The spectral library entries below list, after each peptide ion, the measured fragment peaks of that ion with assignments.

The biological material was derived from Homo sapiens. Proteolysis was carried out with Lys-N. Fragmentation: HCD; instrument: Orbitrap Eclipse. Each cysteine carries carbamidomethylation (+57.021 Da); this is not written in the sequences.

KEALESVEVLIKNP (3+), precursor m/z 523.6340
120.081 / 379,
129.102 / 1000,
136.076 / 177,
141.103 / 112,
143.119 / 93,
156.076 / 259,
157.133 / 87,
158.092 / 105,
162.021 / 169,
179.048 / 324,
193.615 / 82,
198.088 / 91,
201.123 / 133,
209.102 / 230,
213.097 / 127,
216.097 / 218,
225.901 / 94,
227.114 / 148,
229.028 / 313,
287.136 / 192,
356.227 / 136,
358.208 / 179 = y3,
364.174 / 158,
382.519 / 124,
423.812 / 102,
445.848 / 187,
453.207 / 145,
469.309 / 183,
471.286 / 125 = y4,
477.254 / 93,
622.291 / 187,
637.331 / 100,
640.329 / 173 = b6-H2O,
649.301 / 119,
650.315 / 129,
658.337 / 272 = b6,
670.382 / 197 = b12++,
679.323 / 294,
735.371 / 124,
736.347 / 145,
737.323 / 110,
744.848 / 129,
757.406 / 331 = b7,
802.445 / 153,
837.422 / 143,
870.925 / 125,
871.429 / 157,
886.451 / 294 = b8,
985.528 / 158 = b9,
1033.982 / 96,
1174.564 / 107
Posterior probability: 99%